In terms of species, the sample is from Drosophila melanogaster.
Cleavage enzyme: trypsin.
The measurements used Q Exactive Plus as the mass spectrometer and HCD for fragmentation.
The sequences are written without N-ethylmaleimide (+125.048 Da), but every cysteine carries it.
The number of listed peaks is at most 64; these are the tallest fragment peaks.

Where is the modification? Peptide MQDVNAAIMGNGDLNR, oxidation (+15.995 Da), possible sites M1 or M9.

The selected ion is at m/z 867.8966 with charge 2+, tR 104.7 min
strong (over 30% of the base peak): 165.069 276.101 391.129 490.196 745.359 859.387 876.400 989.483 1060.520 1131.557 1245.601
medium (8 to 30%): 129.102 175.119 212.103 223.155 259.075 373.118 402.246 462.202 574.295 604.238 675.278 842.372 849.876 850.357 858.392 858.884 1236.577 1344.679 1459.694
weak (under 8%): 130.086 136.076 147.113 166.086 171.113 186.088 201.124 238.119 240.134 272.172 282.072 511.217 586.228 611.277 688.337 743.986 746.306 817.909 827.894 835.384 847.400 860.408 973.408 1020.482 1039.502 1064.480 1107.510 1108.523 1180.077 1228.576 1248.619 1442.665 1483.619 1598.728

The site is M1, and the peptide is written M[Oxidation]QDVNAAIMGNGDLNR. Agreement with y(8) at 876.400, y(10) at 1060.520 and y(12) at 1245.601 is found for M1 but not for M9.

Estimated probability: 99%
Marked peaks: [(175.119, "y(1)"), (186.088, "int(NA)"), (212.103, "b(2)-CH4SO"), (259.075, "b(2)-NH3"), (276.101, "b(2)"), (373.118, "b(3)-H2O"), (391.129, "b(3)"), (402.246, "y(3)"), (462.202, "a(4)"), (490.196, "b(4)"), (574.295, "y(5)"), (586.228, "b(5)-H2O"), (604.238, "b(5)"), (611.277, "b(6)-CH4SO"), (675.278, "b(6)"), (688.337, "y(6)"), (745.359, "y(7)"), (842.372, "b(8)-NH3"), (858.392, "y(8)-H2O"), (876.400, "y(8)"), (973.408, "b(9)-NH3"), (989.483, "y(9)"), (1060.520, "y(10)"), (1131.557, "y(11)"), (1228.576, "y(12)-NH3"), (1245.601, "y(12)"), (1344.679, "y(13)"), (1442.665, "y(14)-NH3"), (1459.694, "y(14)")]